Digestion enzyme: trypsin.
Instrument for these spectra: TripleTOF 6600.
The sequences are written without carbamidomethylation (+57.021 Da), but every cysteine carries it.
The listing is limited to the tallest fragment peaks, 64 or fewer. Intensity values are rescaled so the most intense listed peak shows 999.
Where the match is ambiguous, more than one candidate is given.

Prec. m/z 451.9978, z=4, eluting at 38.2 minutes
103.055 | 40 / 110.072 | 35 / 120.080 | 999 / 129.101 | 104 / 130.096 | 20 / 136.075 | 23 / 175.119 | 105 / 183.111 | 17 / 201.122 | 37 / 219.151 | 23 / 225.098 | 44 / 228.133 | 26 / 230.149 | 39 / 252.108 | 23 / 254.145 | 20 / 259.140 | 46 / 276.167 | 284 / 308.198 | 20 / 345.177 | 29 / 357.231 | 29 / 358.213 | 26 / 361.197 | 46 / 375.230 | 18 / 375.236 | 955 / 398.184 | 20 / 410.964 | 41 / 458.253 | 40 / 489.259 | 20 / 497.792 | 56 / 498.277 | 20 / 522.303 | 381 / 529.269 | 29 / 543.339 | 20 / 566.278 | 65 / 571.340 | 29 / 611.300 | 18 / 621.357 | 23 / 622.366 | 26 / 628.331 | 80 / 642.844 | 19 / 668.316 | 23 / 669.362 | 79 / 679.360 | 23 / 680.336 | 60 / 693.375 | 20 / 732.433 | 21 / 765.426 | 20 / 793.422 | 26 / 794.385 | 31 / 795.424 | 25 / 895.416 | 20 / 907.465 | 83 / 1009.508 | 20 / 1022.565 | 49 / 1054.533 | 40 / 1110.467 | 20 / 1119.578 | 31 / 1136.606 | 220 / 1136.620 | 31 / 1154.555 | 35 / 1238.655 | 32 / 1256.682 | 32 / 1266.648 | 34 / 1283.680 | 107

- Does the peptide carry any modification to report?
  None.

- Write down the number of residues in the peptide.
  The peptide is 15 residues long.

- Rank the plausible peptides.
  #1 TKDLLSHNLNFFVTR | 0.98

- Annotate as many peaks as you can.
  {"110.072": "H immonium", "120.080": "F immonium", "175.119": "y1+", "201.122": "internal LS", "225.098": "internal SH", "228.133": "internal NL", "230.149": "b2+", "252.108": "internal HN", "259.140": "y2-NH3+", "276.167": "y2+", "345.177": "b3+", "357.231": "y3-H2O+", "358.213": "y3-NH3+", "375.236": "y3+", "458.253": "b4+", "522.303": "y4+", "571.340": "b5+", "669.362": "y5+", "795.424": "b7+", "1022.565": "b9+", "1119.578": "b10-NH3+", "1136.606": "b10+", "1266.648": "b11-NH3+", "1283.680": "b11+"}

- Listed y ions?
  y1, y2, y3, y4 and y5.

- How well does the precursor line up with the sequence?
  The error is -0.6 ppm relative to the theoretical m/z of 451.9981.

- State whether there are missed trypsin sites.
  1, namely after K2.

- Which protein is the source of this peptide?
  Vitellogenin-1 (A0A1Z5LIL2), residues 706 to 720.